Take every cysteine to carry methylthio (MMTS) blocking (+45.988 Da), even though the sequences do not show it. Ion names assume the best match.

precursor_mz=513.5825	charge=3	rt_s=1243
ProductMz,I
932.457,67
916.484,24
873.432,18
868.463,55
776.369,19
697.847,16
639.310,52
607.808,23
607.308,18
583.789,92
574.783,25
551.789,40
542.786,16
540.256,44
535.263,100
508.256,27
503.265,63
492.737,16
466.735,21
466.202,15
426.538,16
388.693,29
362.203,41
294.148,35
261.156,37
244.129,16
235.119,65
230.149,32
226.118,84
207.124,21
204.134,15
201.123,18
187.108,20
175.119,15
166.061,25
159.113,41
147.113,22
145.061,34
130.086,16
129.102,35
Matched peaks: y1 +K = 147.11, y2 +M[Oxidation] = 294.15, y6 = 776.37, y6 2+ = 388.69, y8 +GV = 932.46, y8 2+ = 466.74, y9 2+ +H = 535.26, y10 2+ +P = 583.79, y12 2+ +VE = 697.85, b2 +GS = 145.06, b3 +V = 244.13, y1-H2O = 129.10, y1-NH3 = 130.09, y2-CH4SO = 230.15, y8-CH4SO = 868.46, y9-CH4SO 2+ = 503.27, y10-CH4SO 2+ = 551.79, y10-H2O 2+ = 574.78, y11-H2O 2+ = 639.31, b3-H2O = 226.12, b10-H2O 2+ = 508.26, internal SV-CO = 159.11, internal SV = 187.11, internal PH-CO = 207.12, internal PH = 235.12
Possible peptides:
* GSVEPHGVNRPDM[Oxidation]K, probability 0.99
PTMs: oxidation on M13
Molecular formula: C63H103N21O22S
Theoretical neutral mass: 1537.7307 Da
Error: -3.3 ppm
Measured neutral mass: 1537.726 Da

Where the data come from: The specimen is from Marchantia polymorpha. Enzymatic digestion was performed using trypsin. Instrument = Orbitrap Exploris 480; fragmentation = HCD.